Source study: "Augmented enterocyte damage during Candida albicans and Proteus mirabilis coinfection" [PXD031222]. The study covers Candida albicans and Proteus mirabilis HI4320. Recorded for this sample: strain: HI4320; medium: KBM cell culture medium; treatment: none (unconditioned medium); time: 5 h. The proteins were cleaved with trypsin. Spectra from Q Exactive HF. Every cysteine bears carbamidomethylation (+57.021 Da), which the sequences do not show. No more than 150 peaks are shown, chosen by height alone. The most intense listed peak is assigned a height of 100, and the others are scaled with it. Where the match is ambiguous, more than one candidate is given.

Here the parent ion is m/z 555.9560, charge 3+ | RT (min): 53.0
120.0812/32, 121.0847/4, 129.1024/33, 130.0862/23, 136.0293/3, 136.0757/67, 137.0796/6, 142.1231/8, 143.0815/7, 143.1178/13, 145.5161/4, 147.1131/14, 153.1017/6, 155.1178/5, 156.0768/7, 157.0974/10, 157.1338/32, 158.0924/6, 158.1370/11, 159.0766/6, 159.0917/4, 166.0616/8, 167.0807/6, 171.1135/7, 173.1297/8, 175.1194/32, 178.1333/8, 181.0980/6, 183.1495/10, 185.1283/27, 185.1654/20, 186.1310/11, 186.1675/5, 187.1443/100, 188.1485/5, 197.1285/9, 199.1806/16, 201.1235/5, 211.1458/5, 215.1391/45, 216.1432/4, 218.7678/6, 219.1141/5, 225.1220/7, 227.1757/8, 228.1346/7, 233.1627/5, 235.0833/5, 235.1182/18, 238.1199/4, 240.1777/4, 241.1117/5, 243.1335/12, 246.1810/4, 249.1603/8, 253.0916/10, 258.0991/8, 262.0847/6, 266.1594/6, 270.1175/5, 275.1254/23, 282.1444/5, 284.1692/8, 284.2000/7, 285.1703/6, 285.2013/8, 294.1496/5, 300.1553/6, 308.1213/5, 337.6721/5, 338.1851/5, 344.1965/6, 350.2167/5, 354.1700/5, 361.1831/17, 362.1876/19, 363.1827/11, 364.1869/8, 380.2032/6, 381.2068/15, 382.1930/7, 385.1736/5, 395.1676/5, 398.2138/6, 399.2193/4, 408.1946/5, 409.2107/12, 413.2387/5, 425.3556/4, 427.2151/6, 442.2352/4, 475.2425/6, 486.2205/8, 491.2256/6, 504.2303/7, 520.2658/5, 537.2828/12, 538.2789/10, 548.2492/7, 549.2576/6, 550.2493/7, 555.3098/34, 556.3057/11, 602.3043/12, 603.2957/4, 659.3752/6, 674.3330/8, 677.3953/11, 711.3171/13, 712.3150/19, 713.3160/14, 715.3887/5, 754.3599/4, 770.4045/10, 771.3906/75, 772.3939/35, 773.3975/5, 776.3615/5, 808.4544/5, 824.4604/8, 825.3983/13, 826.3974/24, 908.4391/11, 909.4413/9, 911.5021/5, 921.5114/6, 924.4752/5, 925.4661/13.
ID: TLIELGMHPHQAYR
Posterior probability: 99%
Monoisotopic mass: 1664.8457 Da; Precursor mass error: +0.3 ppm; Share of listed intensity explained: 32%; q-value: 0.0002; Protein: Glutathione-regulated potassium-efflux system protein KefB (kefB, B4EYW9); Location: 524-537; Precursor neutral mass: 1664.846 Da
Peak labels: 175.1194 is y1; 338.1851 is y2; 537.2828 is y4; 674.3330 is y5; 337.6721 is y5²⁺; 771.3906 is y6; 908.4391 is y7; 215.1391 is b2; 158.0924 is y1-NH3; 754.3599 is y6-NH3; 197.1285 is b2-H2O; 187.1443 is a2; 282.1444 is int(ELG-H2O); 300.1553 is int(ELG); 413.2387 is int(IELG); 136.0757 is immonium Y; 137.0796 is immonium Y 13C; 188.1485 is a2 13C; 216.1432 is b2 13C; 772.3939 is y6 13C; 773.3975 is y6 13C2; 909.4413 is y7 13C